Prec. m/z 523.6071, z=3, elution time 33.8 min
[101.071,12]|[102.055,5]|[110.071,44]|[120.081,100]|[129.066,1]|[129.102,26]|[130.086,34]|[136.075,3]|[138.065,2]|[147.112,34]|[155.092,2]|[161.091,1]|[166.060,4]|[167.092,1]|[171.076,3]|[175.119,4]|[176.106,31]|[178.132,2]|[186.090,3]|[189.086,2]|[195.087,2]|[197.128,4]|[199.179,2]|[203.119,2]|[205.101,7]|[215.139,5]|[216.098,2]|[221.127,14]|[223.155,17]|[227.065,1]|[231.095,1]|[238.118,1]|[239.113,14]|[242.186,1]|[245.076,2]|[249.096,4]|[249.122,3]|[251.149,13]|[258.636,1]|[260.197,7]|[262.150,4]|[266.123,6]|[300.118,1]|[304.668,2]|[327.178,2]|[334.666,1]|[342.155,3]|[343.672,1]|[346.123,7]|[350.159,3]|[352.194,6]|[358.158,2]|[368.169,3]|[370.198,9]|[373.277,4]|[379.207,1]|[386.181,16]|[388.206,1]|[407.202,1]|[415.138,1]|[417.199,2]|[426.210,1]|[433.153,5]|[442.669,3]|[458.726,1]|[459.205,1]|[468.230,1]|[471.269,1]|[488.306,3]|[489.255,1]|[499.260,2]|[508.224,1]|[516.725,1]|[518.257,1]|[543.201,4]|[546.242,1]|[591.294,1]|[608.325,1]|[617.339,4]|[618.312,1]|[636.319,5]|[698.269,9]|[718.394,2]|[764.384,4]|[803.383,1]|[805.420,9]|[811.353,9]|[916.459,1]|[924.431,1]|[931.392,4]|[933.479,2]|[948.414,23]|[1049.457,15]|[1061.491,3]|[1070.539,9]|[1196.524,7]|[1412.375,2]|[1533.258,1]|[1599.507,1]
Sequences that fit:
1. FTHIHQSTEDLIK - confident, 99%
Elemental formula: C70H109N19O22
Mass error: +0.0 ppm
Bonds covered: 11 of 12
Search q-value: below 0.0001
Assigned peaks: 147.112 is y1 +K; 260.197 is y2 +I; 373.277 is y3 +L; 488.306 is y4 +D; 617.339 is y5 +E; 718.394 is y6 +T; 805.420 is y7 +S; 933.479 is y8 +Q; 1070.539 is y9 +H; 249.122 is b2 +FT; 386.181 is b3 +H; 499.260 is b4 +I; 636.319 is b5 +H; 764.384 is b6 +Q; 426.210 is b7²⁺ +S; 1196.524 is b10 +TED; 129.102 is y1-H2O; 130.086 is y1-NH3; 242.186 is y2-H2O; 916.459 is y8-NH3; 458.726 is y8-NH3²⁺; 368.169 is b3-H2O; 618.312 is b5-H2O; 417.199 is b7-H2O²⁺; 468.230 is b8-NH3²⁺; 221.127 is a2; 471.269 is a4; 608.325 is a5; 161.091 is int(ST-CO); 171.076 is int(ST-H2O); 189.086 is int(ST); 216.098 is int(QS); 223.155 is int(HI-CO); 227.065 is int(ED-H2O); 231.095 is int(TE); 239.113 is int(TH); 245.076 is int(ED); 251.149 is int(HI); 266.123 is int(HQ); 346.123 is int(TED); 352.194 is int(THI); 358.158 is int(EDL); 379.207 is int(IHQ); 388.206 is int(HIH); 433.153 is int(STED); 459.205 is int(TEDL); 489.255 is int(THIH); 101.071 is Q immonium; 102.055 is E immonium; 110.071 is H immonium; 120.081 is F immonium

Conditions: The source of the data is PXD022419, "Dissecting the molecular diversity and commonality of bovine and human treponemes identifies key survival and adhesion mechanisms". Sample details: material: cell pellet. For digestion, trypsin was used. The mass spectrometer used for acquisition was Q Exactive.